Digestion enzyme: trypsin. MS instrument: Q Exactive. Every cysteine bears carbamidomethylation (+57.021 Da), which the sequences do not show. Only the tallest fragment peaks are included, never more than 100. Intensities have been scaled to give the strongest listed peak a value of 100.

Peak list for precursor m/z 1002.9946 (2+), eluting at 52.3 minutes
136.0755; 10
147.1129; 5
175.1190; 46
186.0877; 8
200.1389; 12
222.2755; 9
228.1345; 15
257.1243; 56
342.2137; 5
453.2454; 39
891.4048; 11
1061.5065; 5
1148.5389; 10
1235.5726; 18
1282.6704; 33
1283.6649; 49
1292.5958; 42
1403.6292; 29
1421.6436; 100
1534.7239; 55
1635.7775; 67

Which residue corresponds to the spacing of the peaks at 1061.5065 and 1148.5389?
Gap: 87.0324 | Match: serine (S) | Residue mass: 87.0320

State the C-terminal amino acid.
It is arginine (R).

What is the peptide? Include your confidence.
AANITIQ(deam)GSSGLSEEEIER
How sure: confident

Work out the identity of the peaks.
175.1190 (y1) | 891.4048 (y7) | 1061.5065 (y9) | 1148.5389 (y10) | 1235.5726 (y11) | 1292.5958 (y12) | 1421.6436 (y13) | 1534.7239 (y14) | 1635.7775 (y15) | 257.1243 (b3) | 1403.6292 (y13-H2O) | 453.2454 (b5-H2O) | 186.0877 (int(AN)) | 200.1389 (int(NI-CO)) | 228.1345 (int(NI))